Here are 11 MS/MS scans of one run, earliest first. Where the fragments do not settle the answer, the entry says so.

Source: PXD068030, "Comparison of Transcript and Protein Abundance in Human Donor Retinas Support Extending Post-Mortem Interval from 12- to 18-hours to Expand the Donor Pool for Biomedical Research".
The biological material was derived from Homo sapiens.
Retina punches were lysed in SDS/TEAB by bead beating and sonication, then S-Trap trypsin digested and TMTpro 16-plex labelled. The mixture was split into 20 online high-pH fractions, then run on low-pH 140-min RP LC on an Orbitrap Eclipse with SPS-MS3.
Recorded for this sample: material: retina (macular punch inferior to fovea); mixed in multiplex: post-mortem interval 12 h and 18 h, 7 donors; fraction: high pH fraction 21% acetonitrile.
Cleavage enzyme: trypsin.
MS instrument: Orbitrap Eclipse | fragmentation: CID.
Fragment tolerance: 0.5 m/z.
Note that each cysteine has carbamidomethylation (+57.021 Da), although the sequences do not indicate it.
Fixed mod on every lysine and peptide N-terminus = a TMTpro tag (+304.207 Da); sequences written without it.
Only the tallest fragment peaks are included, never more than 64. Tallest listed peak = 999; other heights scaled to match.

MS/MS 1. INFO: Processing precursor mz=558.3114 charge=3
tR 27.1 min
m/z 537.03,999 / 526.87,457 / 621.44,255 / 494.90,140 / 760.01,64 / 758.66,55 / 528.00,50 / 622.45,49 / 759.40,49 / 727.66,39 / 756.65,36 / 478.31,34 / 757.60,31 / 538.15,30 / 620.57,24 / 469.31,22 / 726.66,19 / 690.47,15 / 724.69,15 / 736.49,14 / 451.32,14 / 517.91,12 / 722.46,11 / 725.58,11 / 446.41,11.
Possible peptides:
1. AM[Oxidation]REEN[Deamidated]GLK, probability 0.40
Peaks accounted for:
469.31	b5 2+
526.87	b6 2+
621.44	y3
622.45	y3 isotope

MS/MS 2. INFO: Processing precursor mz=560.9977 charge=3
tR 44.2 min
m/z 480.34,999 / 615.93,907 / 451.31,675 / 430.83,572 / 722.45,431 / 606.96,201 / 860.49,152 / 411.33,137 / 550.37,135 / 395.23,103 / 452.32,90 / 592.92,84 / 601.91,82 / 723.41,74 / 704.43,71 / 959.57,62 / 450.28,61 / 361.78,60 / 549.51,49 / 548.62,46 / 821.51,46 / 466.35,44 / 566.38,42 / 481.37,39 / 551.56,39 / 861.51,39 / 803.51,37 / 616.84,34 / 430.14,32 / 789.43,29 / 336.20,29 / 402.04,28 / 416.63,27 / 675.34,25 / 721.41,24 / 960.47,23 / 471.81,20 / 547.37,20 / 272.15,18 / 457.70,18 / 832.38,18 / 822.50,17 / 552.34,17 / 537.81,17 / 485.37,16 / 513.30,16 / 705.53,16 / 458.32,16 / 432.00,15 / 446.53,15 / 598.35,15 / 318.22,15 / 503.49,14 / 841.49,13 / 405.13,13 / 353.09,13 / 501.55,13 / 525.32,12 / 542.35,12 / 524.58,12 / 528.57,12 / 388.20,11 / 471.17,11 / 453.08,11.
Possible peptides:
1. EIQNAVN[Deamidated]GVK, probability 0.99
Peaks accounted for:
361.78	y4 2+
395.23	b4 2+
411.33	y5 2+
430.83	b5 2+
451.31	y1
452.32	y1 isotope
480.34	b6 2+
550.37	y2
551.56	y2 isotope
566.38	b8 2+
606.96	b9-H2O 2+
615.93	b9 2+
675.34	b3
704.43	y4-H2O
705.53	y4-H2O isotope
722.45	y4
723.41	y4 isotope
789.43	b4
821.51	y5
822.50	y5 isotope
860.49	b5
861.51	b5 isotope
959.57	b6
960.47	b6 isotope

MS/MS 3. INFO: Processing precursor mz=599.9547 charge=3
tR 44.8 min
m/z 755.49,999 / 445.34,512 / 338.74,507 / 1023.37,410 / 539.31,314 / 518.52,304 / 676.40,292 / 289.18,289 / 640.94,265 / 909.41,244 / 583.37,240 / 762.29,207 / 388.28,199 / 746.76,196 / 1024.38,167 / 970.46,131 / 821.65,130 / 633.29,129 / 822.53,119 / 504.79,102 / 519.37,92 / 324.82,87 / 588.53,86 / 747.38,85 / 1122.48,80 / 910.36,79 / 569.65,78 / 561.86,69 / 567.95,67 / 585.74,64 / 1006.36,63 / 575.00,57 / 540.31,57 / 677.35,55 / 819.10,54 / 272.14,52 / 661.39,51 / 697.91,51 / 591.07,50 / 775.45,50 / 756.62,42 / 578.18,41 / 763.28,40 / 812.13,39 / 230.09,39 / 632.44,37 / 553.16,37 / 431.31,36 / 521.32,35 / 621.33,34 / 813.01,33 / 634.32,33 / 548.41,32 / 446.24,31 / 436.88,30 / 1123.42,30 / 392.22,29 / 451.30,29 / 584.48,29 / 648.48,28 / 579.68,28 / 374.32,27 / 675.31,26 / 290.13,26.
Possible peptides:
1. SFHVNFEDNDNR, probability 0.99
Peaks accounted for:
272.14	y2-NH3
289.18	y2
338.74	b3 2+
388.28	b4 2+
392.22	b1
445.34	b5 2+
518.52	b6 2+
521.32	b2-H2O
539.31	b2
540.31	b2 isotope
561.86	y9 2+
583.37	b7 2+
621.33	y10-H2O 2+
633.29	y5
634.32	y5 isotope
640.94	b8 2+
648.48	a3
676.40	b3
677.35	b3 isotope
697.91	b9 2+
746.76	b10-H2O 2+ or b10-NH3 2+
755.49	b10 2+
762.29	y6
763.28	y6 isotope
775.45	b4
909.41	y7
910.36	y7 isotope
1006.36	y8-NH3
1023.37	y8
1024.38	y8 isotope
1122.48	y9
1123.42	y9 isotope

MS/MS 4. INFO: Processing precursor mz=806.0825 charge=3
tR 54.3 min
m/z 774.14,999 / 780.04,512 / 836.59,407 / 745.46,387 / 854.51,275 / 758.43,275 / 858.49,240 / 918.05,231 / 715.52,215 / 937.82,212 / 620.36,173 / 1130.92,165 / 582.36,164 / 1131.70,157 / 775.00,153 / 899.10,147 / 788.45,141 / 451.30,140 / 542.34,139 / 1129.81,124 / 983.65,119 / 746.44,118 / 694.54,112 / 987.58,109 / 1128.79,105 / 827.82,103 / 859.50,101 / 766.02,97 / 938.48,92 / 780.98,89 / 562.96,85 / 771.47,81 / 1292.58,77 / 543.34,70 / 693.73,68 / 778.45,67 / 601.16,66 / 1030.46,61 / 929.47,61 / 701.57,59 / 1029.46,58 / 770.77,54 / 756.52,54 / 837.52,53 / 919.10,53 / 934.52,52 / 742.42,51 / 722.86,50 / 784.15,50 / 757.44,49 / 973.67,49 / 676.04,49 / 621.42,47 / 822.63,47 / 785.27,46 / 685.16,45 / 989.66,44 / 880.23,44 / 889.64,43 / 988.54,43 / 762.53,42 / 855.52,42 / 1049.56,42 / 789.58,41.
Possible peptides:
1. SLDGASVN[Deamidated]ENHEIYMK, probability 0.55
2. SLDGASVNEN[Deamidated]HEIYMK, probability 0.45
These differ only in where the modification sits.
Peaks accounted for, taking the likeliest candidate:
451.30	y1
562.96	y6 2+
582.36	y2
620.36	b3
621.42	b3 isotope
715.52	b11 2+
745.46	y3
746.44	y3 isotope
780.04	b12 2+
836.59	b13 2+
858.49	y4
859.50	y4 isotope
899.10	y13 2+
918.05	b14 2+
934.52	b7
983.65	b15 2+
987.58	y5
988.54	y5 isotope
1049.56	b8
1292.58	b10

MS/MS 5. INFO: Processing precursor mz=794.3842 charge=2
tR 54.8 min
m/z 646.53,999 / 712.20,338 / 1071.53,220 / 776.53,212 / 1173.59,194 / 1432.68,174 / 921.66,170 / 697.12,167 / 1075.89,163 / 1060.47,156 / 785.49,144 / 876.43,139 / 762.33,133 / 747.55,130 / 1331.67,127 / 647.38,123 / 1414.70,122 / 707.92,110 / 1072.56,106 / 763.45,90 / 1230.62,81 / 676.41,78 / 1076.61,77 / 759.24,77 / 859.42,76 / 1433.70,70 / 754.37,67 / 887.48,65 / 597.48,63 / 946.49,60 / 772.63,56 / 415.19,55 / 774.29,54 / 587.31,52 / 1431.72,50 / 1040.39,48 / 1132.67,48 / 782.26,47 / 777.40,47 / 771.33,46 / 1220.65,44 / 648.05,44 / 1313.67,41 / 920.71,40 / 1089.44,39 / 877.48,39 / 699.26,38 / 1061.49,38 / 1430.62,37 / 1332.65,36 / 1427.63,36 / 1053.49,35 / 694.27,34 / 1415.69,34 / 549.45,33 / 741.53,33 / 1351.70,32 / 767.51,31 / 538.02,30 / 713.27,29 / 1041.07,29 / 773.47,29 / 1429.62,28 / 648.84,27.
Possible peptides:
1. YEDFSNLGTTH, probability 0.99
Peaks accounted for:
415.19	y4
694.27	b3-H2O
712.20	b3
713.27	b3 isotope
785.49	p-H2O 2+
876.43	y8
877.48	y8 isotope
946.49	b5
1060.47	b6
1061.49	b6 isotope
1173.59	b7
1230.62	b8
1313.67	b9-H2O
1331.67	b9
1332.65	b9 isotope
1414.70	b10-H2O
1432.68	b10
1433.70	b10 isotope

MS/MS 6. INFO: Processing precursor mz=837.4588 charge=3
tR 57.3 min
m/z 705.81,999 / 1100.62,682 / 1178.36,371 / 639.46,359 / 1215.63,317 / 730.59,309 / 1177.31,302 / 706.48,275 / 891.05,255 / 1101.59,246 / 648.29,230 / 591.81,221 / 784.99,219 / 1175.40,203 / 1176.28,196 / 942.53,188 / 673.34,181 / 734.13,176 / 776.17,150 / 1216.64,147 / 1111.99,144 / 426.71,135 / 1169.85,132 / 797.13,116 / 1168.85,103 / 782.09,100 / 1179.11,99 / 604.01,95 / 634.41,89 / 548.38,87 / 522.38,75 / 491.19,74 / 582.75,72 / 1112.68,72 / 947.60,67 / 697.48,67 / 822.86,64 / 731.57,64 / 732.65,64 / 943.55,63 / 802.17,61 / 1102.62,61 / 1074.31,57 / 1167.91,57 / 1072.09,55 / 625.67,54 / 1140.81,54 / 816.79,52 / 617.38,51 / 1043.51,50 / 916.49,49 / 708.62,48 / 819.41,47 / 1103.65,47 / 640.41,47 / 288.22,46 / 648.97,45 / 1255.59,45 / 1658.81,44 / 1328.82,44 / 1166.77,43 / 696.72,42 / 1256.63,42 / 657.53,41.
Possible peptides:
1. KDENSIN[Deamidated]GTPDITVEIR, probability 0.99
Peaks accounted for:
288.22	y2
426.71	b2 2+
522.38	y9 2+
548.38	b4 2+
591.81	b5 2+
617.38	y5
639.46	b6-H2O 2+
648.29	b6 2+
705.81	b7 2+
708.62	y13 2+
730.59	y6
731.57	y6 isotope
776.17	b9-H2O 2+
784.99	b9 2+
891.05	b11 2+
942.53	y8
943.55	y8 isotope
947.60	b12 2+
1043.51	y9
1100.62	y10
1101.59	y10 isotope
1111.99	b15 2+
1168.85	b16 2+
1215.63	y11
1216.64	y11 isotope
1328.82	y12
1658.81	y15

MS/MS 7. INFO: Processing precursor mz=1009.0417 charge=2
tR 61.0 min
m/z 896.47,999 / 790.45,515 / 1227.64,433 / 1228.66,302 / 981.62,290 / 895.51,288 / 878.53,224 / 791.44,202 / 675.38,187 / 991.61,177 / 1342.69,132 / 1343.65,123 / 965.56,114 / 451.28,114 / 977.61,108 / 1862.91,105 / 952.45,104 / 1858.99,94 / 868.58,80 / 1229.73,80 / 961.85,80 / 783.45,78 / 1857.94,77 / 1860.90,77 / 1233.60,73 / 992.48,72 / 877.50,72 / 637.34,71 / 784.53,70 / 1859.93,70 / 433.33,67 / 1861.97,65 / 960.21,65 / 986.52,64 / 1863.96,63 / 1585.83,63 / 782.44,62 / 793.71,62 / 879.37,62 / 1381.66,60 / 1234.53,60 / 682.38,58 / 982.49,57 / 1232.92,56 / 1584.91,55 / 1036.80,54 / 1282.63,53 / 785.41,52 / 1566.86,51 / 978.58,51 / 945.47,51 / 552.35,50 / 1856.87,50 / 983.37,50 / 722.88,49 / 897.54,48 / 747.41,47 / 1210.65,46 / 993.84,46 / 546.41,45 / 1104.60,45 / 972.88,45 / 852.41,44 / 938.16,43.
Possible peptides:
1. QLEN[Deamidated]SLNEFGEK, probability 0.98
Peaks accounted for:
451.28	y1
546.41	b2
637.34	y3
675.38	b3
790.45	b4
791.44	b4 isotope
877.50	b5
895.51	y5-H2O
896.47	y5-NH3
897.54	y5-NH3 isotope
1104.60	b7
1210.65	y8-NH3
1227.64	y8
1228.66	y8 isotope
1233.60	b8
1234.53	b8 isotope
1342.69	y9
1343.65	y9 isotope
1584.91	y11
1585.83	y11 isotope

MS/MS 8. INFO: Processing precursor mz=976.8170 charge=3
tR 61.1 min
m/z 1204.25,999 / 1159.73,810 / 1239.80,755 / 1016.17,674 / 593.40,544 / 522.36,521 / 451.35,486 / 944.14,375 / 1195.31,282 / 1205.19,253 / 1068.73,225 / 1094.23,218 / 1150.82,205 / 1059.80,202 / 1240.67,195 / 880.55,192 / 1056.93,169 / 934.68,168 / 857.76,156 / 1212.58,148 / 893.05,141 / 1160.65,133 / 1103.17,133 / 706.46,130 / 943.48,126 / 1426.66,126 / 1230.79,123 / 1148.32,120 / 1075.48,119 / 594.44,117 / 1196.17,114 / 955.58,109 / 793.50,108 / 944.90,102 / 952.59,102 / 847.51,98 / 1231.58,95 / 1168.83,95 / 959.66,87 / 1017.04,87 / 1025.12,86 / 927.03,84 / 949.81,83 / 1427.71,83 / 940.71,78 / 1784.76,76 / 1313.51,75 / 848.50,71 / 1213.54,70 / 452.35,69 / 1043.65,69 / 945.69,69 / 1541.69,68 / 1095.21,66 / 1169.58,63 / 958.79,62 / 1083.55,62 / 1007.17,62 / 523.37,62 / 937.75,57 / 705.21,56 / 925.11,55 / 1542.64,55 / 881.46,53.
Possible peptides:
1. SYNDGNQETLN[Deamidated]GDATYSSLAAK, probability 0.95
Peaks accounted for:
451.35	y1
452.35	y1 isotope
522.36	y2
523.37	y2 isotope
593.40	y3
594.44	y3 isotope
706.46	y4
793.50	y5
857.76	b13 2+
880.55	y6
881.46	y6 isotope
893.05	b14 2+
934.68	b15-H2O 2+
943.48	b15 2+
955.58	b6
1016.17	b16-H2O 2+
1025.12	b16 2+
1043.65	y7
1068.73	b17 2+
1083.55	b7
1103.17	b18-H2O 2+
1159.73	b19-H2O 2+
1168.83	b19 2+
1195.31	b20-H2O 2+
1204.25	b20 2+
1212.58	b8
1213.54	b8 isotope
1230.79	b21-H2O 2+
1239.80	b21 2+
1313.51	b9
1426.66	b10
1427.71	b10 isotope
1541.69	b11
1542.64	b11 isotope
1784.76	b14

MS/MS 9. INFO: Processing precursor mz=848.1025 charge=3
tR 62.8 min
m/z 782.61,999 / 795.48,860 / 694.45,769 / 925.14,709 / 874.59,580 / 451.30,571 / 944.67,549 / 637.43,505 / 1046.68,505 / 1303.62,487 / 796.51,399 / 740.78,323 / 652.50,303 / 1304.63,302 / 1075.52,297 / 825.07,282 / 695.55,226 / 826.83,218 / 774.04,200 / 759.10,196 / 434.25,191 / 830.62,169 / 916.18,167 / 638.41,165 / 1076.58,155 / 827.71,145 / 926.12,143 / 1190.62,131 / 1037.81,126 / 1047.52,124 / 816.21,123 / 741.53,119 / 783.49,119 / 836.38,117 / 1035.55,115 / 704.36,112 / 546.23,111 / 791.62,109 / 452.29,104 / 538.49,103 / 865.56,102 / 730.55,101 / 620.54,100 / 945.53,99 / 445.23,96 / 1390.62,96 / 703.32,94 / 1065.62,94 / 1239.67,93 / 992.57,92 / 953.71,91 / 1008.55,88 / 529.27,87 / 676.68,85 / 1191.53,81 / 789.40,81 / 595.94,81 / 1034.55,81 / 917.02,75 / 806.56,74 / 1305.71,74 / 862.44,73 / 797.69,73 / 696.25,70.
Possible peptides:
1. EPN[Deamidated]SENVDISSGGGVTGWK, probability 0.75
2. EPNSEN[Deamidated]VDISSGGGVTGWK, probability 0.20
These differ only in where the modification sits.
Peaks accounted for, taking the likeliest candidate:
434.25	b1
451.30	y1
452.29	y1 isotope
620.54	y10 2+
637.43	y2
638.41	y2 isotope
652.50	b9 2+
694.45	y3
695.55	y3 isotope
696.25	b10 2+
730.55	b11-H2O 2+
759.10	b12-H2O 2+
795.48	y4
825.07	b14 2+
862.44	b5
865.56	b15-H2O 2+
874.59	b15 2+
916.18	b16-H2O 2+
925.14	b16 2+
944.67	b17-H2O 2+
953.71	b17 2+
1008.55	y7
1046.68	b18 2+
1065.62	y8
1075.52	b7
1076.58	b7 isotope
1190.62	b8
1191.53	b8 isotope
1239.67	y10
1303.62	b9
1304.63	b9 isotope
1390.62	b10

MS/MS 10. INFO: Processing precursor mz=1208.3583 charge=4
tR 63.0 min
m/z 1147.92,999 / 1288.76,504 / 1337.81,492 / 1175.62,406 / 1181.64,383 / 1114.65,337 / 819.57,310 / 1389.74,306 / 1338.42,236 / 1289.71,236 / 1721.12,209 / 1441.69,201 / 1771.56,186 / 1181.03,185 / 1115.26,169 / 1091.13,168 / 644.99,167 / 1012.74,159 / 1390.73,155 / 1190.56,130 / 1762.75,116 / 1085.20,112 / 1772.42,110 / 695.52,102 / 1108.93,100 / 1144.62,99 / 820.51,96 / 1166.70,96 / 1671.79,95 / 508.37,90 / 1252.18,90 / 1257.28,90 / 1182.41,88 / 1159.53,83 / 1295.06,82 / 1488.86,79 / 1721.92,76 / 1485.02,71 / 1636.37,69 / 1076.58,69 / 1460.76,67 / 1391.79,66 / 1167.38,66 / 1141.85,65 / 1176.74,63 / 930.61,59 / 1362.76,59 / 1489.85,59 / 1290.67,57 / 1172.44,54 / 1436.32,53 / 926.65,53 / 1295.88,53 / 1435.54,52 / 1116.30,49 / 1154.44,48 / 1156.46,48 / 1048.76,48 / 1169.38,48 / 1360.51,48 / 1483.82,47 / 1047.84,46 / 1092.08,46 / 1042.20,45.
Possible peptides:
1. HEEVSQFKEEGDASEDSPLSSASSQAVTPDEQPTLGK as its M+1 isotope, probability 0.80
2. HEEVSQ[Deamidated]FKEEGDASEDSPLSSASSQAVTPDEQPTLGK, probability 0.10
The 1 Da shift has two readings: isotope or deamidation.
Peaks accounted for, taking the likeliest candidate:
508.37	y2
644.99	y9 2+
695.52	y10 2+
819.57	y5
820.51	y5 isotope
926.65	b10 2+
930.61	y6-NH3
1012.74	b12 2+
1076.58	y7
1091.13	b25 3+
1114.65	b26 3+
1144.62	b7-NH3
1147.92	b27 3+
1159.53	y20 2+
1181.64	b28 3+
1252.18	b30 3+
1257.28	b17 2+
1288.76	y9
1289.71	y9 isotope
1295.06	b31 3+
1337.81	b32 3+
1389.74	y10
1390.73	y10 isotope
1441.69	b35 3+
1485.02	b22 2+
1488.86	y11
1671.79	b26 2+
1721.12	b27 2+
1762.75	b28-H2O 2+ or b28-NH3 2+
1771.56	b28 2+

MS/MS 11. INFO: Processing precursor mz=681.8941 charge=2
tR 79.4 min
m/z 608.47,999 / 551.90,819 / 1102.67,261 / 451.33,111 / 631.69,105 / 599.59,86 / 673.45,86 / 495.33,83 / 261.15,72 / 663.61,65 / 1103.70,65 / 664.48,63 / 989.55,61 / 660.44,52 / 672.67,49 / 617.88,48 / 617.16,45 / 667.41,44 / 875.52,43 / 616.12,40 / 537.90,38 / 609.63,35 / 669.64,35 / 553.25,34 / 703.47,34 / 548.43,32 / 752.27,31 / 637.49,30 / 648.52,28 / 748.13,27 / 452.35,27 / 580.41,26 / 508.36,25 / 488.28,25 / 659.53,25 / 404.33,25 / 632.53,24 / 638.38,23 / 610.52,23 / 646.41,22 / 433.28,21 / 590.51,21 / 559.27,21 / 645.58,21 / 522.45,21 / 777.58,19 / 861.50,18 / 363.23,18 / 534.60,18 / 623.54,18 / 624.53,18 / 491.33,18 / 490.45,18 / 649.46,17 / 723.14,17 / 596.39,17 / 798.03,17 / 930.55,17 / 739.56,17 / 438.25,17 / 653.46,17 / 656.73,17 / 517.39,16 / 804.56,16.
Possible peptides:
1. VLGETANILE, probability 0.90
Peaks accounted for:
261.15	y2
404.33	b1
488.28	y4
559.27	y5
660.44	y6
703.47	b4
875.52	b6
989.55	b7
1102.67	b8
1103.70	b8 isotope